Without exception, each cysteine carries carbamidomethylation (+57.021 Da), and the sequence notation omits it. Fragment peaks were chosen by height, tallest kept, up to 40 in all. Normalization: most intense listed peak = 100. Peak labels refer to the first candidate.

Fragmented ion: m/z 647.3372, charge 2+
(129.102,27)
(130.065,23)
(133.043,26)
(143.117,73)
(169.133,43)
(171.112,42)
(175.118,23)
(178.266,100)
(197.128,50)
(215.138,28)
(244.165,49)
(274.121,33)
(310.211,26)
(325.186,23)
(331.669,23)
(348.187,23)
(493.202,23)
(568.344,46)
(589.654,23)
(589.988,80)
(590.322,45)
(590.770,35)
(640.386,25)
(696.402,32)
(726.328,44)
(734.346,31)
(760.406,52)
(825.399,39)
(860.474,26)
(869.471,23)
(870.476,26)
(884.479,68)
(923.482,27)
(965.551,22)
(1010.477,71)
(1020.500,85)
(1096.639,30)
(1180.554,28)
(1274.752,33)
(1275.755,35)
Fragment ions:
y6	726.328
y7 +V	825.399
y9 +GQ	1010.477
b2 +LG	171.112
b6	568.344
y1-H2O	129.102
a2	143.117
ID: LGIGQVSSFEEK
Match confidence: probable, 85%
PTMs: none
Elemental formula: C57H92N14O20
Mass error: -1.1 ppm
Matched intensity: 22%
Backbone bonds with an ion: 4 of 11
Observed mass: 1292.660 Da
Termini: one end was not made by the enzyme

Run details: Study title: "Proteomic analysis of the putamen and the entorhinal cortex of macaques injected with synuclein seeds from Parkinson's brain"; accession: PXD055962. The sample: organism: Papio (baboon). The proteins were cleaved with trypsin. Fragment spectra were generated by HCD and measured on Orbitrap Fusion Lumos.